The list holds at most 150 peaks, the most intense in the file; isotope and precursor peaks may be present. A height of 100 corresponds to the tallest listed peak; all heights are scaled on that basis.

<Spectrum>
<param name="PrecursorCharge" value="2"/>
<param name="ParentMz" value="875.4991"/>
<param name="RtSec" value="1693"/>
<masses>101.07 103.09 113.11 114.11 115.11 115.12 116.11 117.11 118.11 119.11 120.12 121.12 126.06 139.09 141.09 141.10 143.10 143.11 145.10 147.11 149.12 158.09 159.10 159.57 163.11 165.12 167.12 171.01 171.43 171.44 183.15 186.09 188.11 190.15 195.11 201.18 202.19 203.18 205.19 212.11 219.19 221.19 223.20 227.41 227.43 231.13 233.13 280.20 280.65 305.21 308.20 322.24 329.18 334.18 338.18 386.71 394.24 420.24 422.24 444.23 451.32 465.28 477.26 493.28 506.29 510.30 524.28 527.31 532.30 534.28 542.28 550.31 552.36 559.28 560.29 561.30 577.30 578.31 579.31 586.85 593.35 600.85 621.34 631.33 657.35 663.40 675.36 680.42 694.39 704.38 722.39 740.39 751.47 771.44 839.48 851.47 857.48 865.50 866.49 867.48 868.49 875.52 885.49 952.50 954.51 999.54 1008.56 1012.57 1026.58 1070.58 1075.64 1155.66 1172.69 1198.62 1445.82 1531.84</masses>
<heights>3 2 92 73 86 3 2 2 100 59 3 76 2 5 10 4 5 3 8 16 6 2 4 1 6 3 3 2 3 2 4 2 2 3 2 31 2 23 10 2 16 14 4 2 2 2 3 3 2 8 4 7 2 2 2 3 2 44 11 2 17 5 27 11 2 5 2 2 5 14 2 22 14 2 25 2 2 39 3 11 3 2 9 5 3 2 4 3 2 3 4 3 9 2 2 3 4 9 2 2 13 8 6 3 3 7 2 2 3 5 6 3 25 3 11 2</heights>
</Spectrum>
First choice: [iTRAQ8plex]-DGTPPINAQTK[iTRAQ8plex] [almost certain, 99%]
Monoisotopic mass: 1748.9882 Da
Bond coverage: 9 of 10
Source protein: Transforming growth factor-beta-induced protein ig-h3 (TGFBI, A0A452DR78)
Protein's organism: Capra hircus
Order not shown by the fragments: P5-I6
Fragment annotation: immonium Q (101.07) | reporter ion (113.11) | reporter ion (114.11) | reporter ion (115.11) | reporter ion (115.12) | reporter ion (116.11) | reporter ion (117.11) | reporter ion (118.11) | reporter ion (119.11) | reporter ion (120.12) | reporter ion (121.12) | int(NA-CO) (158.09) | int(PP-CO) (167.12) | int(NA) (186.09) | int(PP) (195.11) | cleaved tag (305.21) | int(PPI) (308.20) | b1 (420.24) | int(PPIN) (422.24) | y1 (451.32) | b2 (477.26) | int(PPINA) (493.28) | int(PINAQ) (524.28) | a3 (550.31) | y2 (552.36) | b3-H2O (560.29) | b3-H2O iso1 (561.30) | b3 (578.31) | b3 iso1 (579.31) | y8++ (586.85) | int(PPINAQ) (621.34) | b4-H2O (657.35) | y3-NH3 (663.40) | b4 (675.36) | y3 (680.42) | y4 (751.47) | y5 (865.50) | precursor-H2O++ (866.49) | b6-H2O (867.48) | b6 (885.49) | b7 (999.54) | b8 (1070.58) | y7 (1075.64) | y8-NH3 (1155.66) | y8 (1172.69) | b9 (1198.62)

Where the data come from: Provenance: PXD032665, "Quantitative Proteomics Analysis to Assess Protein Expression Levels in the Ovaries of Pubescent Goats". The material is from Capra hircus. The peptides come from proteins digested with trypsin. The instrument was Q Exactive HF.